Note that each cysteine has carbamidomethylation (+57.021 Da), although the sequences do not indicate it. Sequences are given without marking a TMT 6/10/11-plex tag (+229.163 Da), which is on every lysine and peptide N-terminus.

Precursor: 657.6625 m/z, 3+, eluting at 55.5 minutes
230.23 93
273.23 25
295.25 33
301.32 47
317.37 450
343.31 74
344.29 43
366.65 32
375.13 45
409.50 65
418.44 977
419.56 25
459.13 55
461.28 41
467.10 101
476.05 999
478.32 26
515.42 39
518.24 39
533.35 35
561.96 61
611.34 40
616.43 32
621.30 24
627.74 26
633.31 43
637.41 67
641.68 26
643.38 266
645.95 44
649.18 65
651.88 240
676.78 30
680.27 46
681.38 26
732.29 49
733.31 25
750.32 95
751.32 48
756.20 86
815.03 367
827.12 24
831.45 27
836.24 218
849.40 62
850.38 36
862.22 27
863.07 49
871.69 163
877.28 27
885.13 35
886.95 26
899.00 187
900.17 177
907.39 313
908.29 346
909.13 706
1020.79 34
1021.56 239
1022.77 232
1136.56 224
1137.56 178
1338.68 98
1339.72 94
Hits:
  ACGMTVGDDSDTKR (99%)
Modified residues: only the fixed ones
Molecular formula: C73[13C]8H137N21[15N]2O29S2
Calculated mass: 1969.9603 Da
Cleavages seen: 11 of 13
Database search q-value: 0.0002
From protein: dynamin GTPase (PAPYR_3413, A0ABQ8UNK2)
Residues: 726-739
Peak identities: [(273.23, "a1"), (301.32, "b1"), (317.37, "y3^2"), (418.44, "y5^2"), (461.28, "b2"), (476.05, "y6^2"), (515.42, "y2-NH3"), (518.24, "b3"), (533.35, "y7^2"), (561.96, "y8^2"), (611.34, "y9^2"), (616.43, "y3-NH3"), (649.18, "b4"), (651.88, "precursor-H2O^3"), (750.32, "b5"), (751.32, "b5 isotope"), (756.20, "y12^2"), (831.45, "b6-H2O"), (836.24, "y13^2"), (849.40, "b6"), (850.38, "b6 isotope"), (899.00, "b13^2"), (1021.56, "b8"), (1136.56, "b9"), (1137.56, "b9 isotope"), (1338.68, "b11"), (1339.72, "b11 isotope")]

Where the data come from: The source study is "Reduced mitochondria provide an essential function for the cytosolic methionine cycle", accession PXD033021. Taxonomy: Paratrimastix pyriformis. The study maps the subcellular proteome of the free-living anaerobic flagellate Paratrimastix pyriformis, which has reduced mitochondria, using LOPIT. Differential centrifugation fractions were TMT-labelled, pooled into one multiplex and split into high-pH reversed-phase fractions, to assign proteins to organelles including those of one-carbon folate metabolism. Sample conditions: material: cells; tmt channels: differential centrifugation subcellular fractions (LOPIT). Protease: trypsin. MS2 spectra: CID, acquired on Orbitrap Fusion. Low-resolution MS/MS; allow 0.5 m/z on fragment masses.